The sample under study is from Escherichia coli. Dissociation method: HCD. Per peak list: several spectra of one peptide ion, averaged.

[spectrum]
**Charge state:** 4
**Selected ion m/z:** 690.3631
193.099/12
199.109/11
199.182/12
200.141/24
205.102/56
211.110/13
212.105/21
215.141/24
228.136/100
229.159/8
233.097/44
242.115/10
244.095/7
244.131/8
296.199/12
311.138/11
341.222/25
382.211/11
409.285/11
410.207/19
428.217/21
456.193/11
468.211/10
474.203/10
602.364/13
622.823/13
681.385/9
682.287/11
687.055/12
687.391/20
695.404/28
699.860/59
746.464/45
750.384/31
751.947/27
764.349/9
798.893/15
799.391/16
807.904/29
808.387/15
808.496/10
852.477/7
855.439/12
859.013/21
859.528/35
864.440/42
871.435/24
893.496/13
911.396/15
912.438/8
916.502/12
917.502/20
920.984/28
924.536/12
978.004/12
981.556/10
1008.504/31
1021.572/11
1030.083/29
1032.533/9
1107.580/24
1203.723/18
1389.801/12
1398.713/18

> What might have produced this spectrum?
TMGPSPEPNMTILWSEKLPLNFKK (almost certain, 99%)

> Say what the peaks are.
{"205.102": "a2", "233.097": "b2", "242.115": "GPS internal", "456.193": "b5-H2O", "474.203": "b5", "602.364": "y10²⁺", "682.287": "b7-H2O", "687.055": "y17³⁺", "687.391": "y17³⁺ isotope", "695.404": "y11²⁺", "746.464": "y6", "751.947": "y12²⁺", "808.496": "y13²⁺", "859.013": "y14²⁺", "859.528": "y14²⁺ isotope", "911.396": "b9", "924.536": "y15²⁺", "981.556": "y16²⁺", "1021.572": "y17-NH3²⁺", "1030.083": "y17²⁺", "1203.723": "y10", "1389.801": "y11"}

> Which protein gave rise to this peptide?
Formate acetyltransferase 1 (pflB, P09373), residues 363 to 386.

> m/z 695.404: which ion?
m/z 695.404: y11²⁺, the last 11 residues (WSEKLPLNFKK), charge 2+.

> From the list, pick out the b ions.
b2, b5 and b9.